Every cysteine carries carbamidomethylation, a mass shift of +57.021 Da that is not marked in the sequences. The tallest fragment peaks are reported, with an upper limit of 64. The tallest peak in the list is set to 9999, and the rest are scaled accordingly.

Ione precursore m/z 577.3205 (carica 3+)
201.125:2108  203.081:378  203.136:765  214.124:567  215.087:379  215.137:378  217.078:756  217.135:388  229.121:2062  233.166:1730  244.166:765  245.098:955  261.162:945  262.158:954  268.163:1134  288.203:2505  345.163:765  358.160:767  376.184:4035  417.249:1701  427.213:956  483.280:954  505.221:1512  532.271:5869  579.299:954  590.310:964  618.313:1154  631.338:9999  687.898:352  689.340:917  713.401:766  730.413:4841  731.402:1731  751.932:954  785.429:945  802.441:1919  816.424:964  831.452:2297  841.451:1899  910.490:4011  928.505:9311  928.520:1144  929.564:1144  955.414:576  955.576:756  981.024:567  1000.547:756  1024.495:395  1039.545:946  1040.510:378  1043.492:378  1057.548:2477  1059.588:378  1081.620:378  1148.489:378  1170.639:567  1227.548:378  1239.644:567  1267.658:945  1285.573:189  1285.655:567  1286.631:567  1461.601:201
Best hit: AIFLDLEPTVVDEIR - 99%
Observed mass: 1728.940 Da
Peaks accounted for: internal TV at 201.125, internal IF-CO at 233.166, internal IF at 261.162, y2 at 288.203, internal DLE at 358.160, internal FLD at 376.184, y3 at 417.249, y4 at 532.271, y5 at 631.338, y6 at 730.413, b7 at 802.441, y7 at 831.452, y8-H2O at 910.490, y8 at 928.505, b9 at 1000.547, y9-H2O at 1039.545, y9-NH3 at 1040.510, y9 at 1057.548, y10 at 1170.639, y11-H2O at 1267.658, y11 at 1285.655

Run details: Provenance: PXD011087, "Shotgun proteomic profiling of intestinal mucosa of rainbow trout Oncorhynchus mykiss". The analysed material came from Oncorhynchus mykiss. Rainbow trout were bath-exposed to Yersinia ruckeri biotype 1 (CSF007-82) or biotype 2 (A7959-11), or mock-exposed to sterile broth, and the posterior intestinal mucosa was sampled to profile proteome changes. Pools of three fish form three biological replicates per group; these runs are the information-dependent acquisition runs at 3 days post exposure. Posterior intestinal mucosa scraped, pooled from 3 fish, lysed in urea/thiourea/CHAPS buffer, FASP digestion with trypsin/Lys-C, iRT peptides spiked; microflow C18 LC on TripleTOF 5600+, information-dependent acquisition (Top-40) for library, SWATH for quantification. Recorded for this sample: material: posterior intestinal mucosa; treatment: Yersinia ruckeri biotype 2 (A7959-11) bath exposure; time: 3 days post exposure; extract: FASP tryptic digest. The protease here was trypsin. MS/MS acquired on TripleTOF 5600.